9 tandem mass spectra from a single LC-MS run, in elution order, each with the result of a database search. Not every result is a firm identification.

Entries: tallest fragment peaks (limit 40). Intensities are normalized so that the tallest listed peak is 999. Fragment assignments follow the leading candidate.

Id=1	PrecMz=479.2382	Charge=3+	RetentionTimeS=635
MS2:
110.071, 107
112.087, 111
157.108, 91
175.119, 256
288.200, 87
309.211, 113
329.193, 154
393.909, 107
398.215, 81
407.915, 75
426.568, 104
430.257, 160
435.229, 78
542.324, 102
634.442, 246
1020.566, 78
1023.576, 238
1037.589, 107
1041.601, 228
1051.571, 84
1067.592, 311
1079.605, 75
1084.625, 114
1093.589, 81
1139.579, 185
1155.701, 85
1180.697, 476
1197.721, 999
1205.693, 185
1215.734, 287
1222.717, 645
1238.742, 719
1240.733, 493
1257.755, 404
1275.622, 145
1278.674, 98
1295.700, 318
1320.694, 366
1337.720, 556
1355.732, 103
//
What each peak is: 175.119 -> y1 +R | 309.211 -> b2++ +(+304.21)-RR | 1037.589 -> b5 +PS(+79.97)R | 157.108 -> y1-H2O | 112.087 -> R-NH3 immonium
First choice: (+304.21)-RRPS(+79.97)RGS(+79.97)R
Match probability: 0.45

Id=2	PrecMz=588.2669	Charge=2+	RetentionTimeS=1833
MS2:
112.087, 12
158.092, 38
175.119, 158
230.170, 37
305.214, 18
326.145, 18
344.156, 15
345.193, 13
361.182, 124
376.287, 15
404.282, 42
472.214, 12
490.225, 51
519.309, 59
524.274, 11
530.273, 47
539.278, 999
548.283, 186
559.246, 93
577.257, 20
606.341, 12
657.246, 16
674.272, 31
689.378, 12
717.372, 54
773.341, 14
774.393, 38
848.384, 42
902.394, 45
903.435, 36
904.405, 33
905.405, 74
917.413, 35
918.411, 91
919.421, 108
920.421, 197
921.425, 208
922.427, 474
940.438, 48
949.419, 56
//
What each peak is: 175.119 -> y1 +R | 361.182 -> y3 +GE | 490.225 -> y4 +E | 404.282 -> b1 +(+304.21)-V | 519.309 -> b2 +D | 158.092 -> y1-NH3 | 344.156 -> y3-NH3 | 472.214 -> y4-H2O | 559.246 -> y5-H3PO4 | 674.272 -> y6-H3PO4 | 717.372 -> b4-H3PO4 | 774.393 -> b5-H3PO4 | 903.435 -> b6-H3PO4 | 376.287 -> a1 | 539.278 -> precursor-H3PO4++ | 112.087 -> R-NH3 immonium | 305.214 -> tag ion
First choice: (+304.21)-VDS(+79.97)EGER
Match probability: 0.95
Molecular formula: C38[13C]7H76N11[15N]2O21P
Monoisotopic mass: 1174.5192 Da

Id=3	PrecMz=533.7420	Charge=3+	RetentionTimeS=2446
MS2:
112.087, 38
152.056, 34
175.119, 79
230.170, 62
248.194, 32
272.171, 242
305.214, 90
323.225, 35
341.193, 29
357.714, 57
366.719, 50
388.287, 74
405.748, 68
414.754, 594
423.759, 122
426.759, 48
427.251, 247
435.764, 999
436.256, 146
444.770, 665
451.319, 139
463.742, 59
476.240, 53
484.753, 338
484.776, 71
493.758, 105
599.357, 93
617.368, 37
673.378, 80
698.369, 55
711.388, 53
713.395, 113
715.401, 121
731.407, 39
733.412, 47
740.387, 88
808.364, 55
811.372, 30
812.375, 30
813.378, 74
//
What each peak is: no ion series assigned
First choice: unknown

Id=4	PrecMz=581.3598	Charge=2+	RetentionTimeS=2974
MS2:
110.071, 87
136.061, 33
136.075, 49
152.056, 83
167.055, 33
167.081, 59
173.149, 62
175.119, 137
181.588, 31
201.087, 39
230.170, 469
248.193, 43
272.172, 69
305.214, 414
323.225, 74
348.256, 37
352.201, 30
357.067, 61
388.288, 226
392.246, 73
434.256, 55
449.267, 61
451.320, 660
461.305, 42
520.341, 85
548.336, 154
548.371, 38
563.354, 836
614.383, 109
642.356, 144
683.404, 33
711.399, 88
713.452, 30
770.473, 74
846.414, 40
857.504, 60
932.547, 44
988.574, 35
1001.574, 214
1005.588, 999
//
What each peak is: 175.119 -> y1 +R | 272.172 -> y2 +P | 770.473 -> y6 | 392.246 -> b1 +(+304.21)-S | 305.214 -> tag ion
First choice: (+304.21)-SRSVRPR
Match probability: 0.70

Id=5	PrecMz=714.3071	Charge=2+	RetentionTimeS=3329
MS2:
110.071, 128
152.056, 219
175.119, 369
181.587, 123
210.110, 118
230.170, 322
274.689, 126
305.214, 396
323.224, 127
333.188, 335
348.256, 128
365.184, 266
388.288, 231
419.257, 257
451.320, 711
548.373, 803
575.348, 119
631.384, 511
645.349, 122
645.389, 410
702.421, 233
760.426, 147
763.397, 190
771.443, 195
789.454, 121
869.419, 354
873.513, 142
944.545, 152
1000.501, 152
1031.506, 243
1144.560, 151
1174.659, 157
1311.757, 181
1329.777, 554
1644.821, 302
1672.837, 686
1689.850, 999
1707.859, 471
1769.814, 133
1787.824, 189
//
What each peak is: no ion series assigned
First choice: unknown

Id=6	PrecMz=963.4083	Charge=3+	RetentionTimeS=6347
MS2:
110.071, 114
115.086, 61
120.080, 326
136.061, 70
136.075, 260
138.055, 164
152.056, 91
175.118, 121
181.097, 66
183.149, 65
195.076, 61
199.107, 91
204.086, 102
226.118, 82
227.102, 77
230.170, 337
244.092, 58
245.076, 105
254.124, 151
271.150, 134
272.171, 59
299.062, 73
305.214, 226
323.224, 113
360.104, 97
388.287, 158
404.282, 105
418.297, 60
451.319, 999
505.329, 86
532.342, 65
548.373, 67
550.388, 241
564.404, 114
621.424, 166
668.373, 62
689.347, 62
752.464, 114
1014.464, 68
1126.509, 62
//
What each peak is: no ion series assigned
First choice: not identified

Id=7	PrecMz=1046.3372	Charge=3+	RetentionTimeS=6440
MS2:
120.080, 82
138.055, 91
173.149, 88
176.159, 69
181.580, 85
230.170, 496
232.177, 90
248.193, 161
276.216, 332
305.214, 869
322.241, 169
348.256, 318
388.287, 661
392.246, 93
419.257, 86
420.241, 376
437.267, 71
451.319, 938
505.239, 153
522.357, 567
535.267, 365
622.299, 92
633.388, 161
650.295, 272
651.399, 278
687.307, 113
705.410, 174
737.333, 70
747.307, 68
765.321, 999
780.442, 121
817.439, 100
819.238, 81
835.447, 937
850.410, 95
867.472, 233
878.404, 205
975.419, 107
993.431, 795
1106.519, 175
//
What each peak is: no ion series assigned
First choice: unidentified

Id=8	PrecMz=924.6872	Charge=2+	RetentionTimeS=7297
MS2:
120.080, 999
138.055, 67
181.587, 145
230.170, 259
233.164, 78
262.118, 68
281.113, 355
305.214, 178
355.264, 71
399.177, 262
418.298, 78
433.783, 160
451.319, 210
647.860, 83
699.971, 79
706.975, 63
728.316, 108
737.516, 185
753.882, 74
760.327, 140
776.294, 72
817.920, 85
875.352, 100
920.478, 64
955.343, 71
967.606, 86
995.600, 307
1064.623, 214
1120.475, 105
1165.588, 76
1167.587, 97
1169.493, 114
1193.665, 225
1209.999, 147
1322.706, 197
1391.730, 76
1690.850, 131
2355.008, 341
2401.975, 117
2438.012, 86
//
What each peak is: no ion series assigned
First choice: none found

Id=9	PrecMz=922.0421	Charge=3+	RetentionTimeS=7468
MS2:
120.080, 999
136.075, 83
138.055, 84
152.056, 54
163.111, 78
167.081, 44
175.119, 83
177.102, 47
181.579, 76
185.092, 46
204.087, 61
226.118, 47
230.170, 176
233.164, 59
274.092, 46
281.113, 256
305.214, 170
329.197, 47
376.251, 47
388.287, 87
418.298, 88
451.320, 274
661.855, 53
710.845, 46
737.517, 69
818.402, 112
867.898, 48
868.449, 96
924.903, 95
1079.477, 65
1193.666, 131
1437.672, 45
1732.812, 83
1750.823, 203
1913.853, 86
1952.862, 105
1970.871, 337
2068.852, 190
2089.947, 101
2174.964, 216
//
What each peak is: no ion series assigned
First choice: no peptide assigned

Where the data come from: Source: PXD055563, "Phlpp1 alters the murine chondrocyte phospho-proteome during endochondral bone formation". Organism: Mus musculus. Sample conditions: material: chondrocytes; extract: phosphopeptide enriched (Fe-NTA); fraction: 11. The proteins were cleaved with trypsin. These spectra were measured on Orbitrap Fusion Lumos.